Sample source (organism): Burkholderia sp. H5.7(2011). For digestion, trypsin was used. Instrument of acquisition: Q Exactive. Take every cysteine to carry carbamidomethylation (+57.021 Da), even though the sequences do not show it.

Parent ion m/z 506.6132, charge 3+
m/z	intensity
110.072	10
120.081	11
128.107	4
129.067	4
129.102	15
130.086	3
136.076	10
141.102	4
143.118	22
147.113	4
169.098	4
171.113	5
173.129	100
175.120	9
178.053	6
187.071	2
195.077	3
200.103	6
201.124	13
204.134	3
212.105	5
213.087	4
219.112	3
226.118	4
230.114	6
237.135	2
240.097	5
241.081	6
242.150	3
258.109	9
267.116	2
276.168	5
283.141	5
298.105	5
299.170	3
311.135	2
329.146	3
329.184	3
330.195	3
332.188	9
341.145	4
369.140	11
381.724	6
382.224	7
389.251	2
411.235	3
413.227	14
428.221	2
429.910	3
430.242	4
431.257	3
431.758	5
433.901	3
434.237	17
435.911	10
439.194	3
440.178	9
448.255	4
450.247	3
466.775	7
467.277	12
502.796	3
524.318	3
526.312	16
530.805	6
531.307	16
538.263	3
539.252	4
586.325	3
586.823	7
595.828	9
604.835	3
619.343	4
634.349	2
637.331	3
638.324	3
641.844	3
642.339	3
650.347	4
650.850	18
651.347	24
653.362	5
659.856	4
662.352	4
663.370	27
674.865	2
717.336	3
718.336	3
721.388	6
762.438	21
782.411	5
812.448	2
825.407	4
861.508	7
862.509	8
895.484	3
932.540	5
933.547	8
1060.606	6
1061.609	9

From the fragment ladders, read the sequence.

The precursor is at m/z 506.6132, its charge is 3+, and its neutral mass is 1516.818 Da.

We read the y series from the C-terminus, starting from water plus a proton (19.018):
y1 175.120: +156.102 = R
y2 276.168: +101.048 = T
y3 413.227: +137.059 = H
y4 526.312: +113.085 = L/I
y5 663.370: +137.058 = H
y6 762.438: +99.068 = V
y7 861.508: +99.070 = V
y8 932.540: +71.032 = A
y 1060.606: +128.066 = maybe Q, or A + G; order not shown
Intact peptide (MH+) less the final y ion: 457.22 = an open gap

Start at 1.007 (a proton) and follow the b series from the N-terminus:
b2 201.124: +200.117 = maybe L/I + S, or T + V; order not shown
b3 329.184: +128.060 = Q

b 329.184 plus y 1060.606 differs from the neutral mass plus two protons by 129.04 = E

Result: <gap 200.117>QE<gap 128.066>AVVHLHTR, incomplete where a mass is shown. L = Leu or Ile.

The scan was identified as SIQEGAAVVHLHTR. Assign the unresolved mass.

200.117 Da is SI, whose residues add up to 200.116.
128.066 Da is GA, whose residues add up to 128.059.
Peptide mass: 1516.811 Da (calculated).

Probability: 99%
Matched peaks:
* 110.072 = H immonium
* 129.067 = GA internal
* 143.118 = AV-CO internal
* 171.113 = AV internal
* 173.129 = a2+
* 175.120 = y1+
* 187.071 = EG internal
* 200.103 = GAA internal
* 201.124 = b2+
* 230.114 = QE-CO internal
* 237.135 = VH internal
* 240.097 = QE-H2O internal
* 242.150 = IQ internal
* 258.109 = QE internal
* 276.168 = y2+
* 299.170 = GAAV internal
* 329.146 = EGAA internal
* 329.184 = b3+
* 332.188 = y5++
* 381.724 = y6++
* 413.227 = y3+
* 431.257 = y7++
* 466.775 = y8++
* 526.312 = y4+
* 530.805 = y10++
* 586.325 = y11-H2O++
* 650.347 = y12-H2O++
* 663.370 = y5+
* 762.438 = y6+
* 861.508 = y7+
* 932.540 = y8+
* 1060.606 = y10+